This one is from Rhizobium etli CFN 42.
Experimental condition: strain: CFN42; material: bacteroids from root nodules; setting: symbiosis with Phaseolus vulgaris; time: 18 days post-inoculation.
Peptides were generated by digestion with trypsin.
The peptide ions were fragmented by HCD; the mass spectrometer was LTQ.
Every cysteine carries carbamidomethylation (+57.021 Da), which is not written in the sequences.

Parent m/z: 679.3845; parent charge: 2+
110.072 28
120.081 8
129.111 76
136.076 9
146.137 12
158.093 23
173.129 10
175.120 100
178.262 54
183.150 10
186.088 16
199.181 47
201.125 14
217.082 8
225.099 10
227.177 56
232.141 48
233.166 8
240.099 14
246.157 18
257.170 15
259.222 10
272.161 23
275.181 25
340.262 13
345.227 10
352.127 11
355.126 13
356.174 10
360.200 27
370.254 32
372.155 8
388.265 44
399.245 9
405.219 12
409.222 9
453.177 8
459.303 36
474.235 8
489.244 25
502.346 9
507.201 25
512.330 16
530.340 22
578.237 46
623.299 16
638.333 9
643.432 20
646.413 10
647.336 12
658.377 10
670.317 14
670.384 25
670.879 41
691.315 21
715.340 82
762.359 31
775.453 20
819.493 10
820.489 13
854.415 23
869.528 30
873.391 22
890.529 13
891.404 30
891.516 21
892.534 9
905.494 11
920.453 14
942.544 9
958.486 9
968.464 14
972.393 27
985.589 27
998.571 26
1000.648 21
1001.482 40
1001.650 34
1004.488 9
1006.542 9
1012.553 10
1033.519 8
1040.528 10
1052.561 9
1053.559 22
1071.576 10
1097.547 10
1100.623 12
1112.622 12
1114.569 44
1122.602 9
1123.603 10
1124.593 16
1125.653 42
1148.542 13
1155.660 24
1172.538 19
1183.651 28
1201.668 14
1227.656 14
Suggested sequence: ILLFRPEENAR 0.99
Modifications: none; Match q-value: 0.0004; From protein: Branched-chain-amino-acid aminotransferase (ilvE2, Q2K6N6); Residues: 92-102; Protein's organism: Rhizobium etli; Observed mass: 1356.754 Da
Labelled peaks: imm. F = 120.081, y1-17 = 158.093, y1 = 175.120, a2 = 199.181, b2 = 227.177, y2 = 246.157, b3 = 340.262, y3 = 360.200, y4 = 489.244, b5 = 643.432, p-18(2+) = 670.384, p-17(2+) = 670.879, y6 = 715.340, y7-17 = 854.415, b7 = 869.528, b8 = 998.571, y8-17 = 1001.482, b9 = 1112.622, y9-17 = 1114.569, a10 = 1155.660, b10 = 1183.651, y10-17 = 1227.656